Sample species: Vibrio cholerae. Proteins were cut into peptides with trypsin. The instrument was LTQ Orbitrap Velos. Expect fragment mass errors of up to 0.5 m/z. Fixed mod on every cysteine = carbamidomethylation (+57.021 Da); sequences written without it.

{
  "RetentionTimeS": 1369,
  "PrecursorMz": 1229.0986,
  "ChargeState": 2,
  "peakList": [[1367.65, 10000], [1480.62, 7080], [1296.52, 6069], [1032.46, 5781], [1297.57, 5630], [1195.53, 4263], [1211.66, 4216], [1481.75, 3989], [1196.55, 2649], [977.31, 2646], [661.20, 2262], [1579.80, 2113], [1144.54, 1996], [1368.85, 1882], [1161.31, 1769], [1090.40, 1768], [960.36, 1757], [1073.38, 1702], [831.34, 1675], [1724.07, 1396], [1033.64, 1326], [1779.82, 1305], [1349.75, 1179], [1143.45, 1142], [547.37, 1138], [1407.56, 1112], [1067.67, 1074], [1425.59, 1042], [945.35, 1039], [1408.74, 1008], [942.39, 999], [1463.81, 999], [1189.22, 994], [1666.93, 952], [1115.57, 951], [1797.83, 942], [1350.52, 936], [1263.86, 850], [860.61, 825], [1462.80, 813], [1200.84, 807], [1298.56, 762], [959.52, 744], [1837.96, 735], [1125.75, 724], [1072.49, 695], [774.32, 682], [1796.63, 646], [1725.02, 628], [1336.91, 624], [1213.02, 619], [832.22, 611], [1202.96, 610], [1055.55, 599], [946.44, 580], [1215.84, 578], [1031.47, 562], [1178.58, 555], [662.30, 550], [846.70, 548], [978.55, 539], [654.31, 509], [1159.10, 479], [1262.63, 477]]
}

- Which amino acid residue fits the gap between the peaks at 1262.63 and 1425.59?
  The residue mass of tyrosine (Y) is 163.06, which matches the gap of 162.96.

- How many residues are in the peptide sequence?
  23 residues in total.

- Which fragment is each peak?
  547.37: y5 | 661.20: y6 +N | 831.34: y8 +GI | 945.35: y9 +N | 1032.46: y10 +S | 1195.53: y11 +Y | 1296.52: y12 +T | 1367.65: y13 +A | 1480.62: y14 +L | 1579.80: y15 +V | 1666.93: y16 +S | 1837.96: y18 +NG | 977.31: b9 | 1090.40: b10 +L | 1161.31: b11 +A | 1262.63: b12 +T | 1425.59: b13 +Y | 1796.63: b17 | 1178.58: y11-NH3 | 959.52: b9-H2O | 960.36: b9-NH3 | 1072.49: b10-H2O | 1073.38: b10-NH3 | 1143.45: b11-H2O | 1144.54: b11-NH3 | 1407.56: b13-H2O | 1779.82: b17-NH3 | 662.30: y6 isotope | 832.22: y8 isotope | 946.44: y9 isotope | 1033.64: y10 isotope | 1196.55: y11 isotope | 1297.57: y12 isotope | 1368.85: y13 isotope | 1408.74: b13-H2O isotope | 1481.75: y14 isotope

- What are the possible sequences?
  IDFDENGSVLATYSNGINTTLGR, 0.99

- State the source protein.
  Flagellar hook protein FlgE (flgE, A0A5C9Q2I9), residues 323 to 345 (other genes whose proteins hold it: 1).

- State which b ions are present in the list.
  b9, b10, b11, b12, b13 and b17.

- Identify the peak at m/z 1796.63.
  m/z 1796.63 is labelled b17, which refers to the first 17 residues (IDFDENGSVLATYSNGI), charge 1+.